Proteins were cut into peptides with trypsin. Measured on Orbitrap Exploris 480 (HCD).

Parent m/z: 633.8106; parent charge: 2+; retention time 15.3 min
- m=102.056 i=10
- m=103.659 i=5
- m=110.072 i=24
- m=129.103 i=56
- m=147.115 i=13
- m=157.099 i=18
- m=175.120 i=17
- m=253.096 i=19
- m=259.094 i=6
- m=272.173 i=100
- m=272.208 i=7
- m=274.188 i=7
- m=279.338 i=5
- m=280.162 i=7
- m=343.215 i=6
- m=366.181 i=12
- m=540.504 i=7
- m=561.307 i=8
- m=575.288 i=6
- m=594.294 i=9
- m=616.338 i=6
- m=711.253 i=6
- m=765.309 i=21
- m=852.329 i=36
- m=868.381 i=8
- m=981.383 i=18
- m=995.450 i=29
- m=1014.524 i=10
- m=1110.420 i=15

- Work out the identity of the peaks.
  175.120 is y1 | 272.173 is y2 | 1014.524 is y9 | 253.096 is b2 | 366.181 is b3 | 594.294 is b5 | 995.450 is b9 | 110.072 is imm. H

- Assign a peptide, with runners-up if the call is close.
  HDILDNTADPR (99%)

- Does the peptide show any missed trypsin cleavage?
  No.

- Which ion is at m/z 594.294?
  The m/z 594.294 peak is b5, meaning the first 5 residues (HDILD), charge 1+.

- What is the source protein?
  precorrin-2 dehydrogenase (SAMN02745219_03065, A0A1M6L6T5, Desulfofundulus thermosubterraneus), residues 164 to 174.

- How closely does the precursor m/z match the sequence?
  A theoretical m/z of 633.8073 puts the error at +5.2 ppm.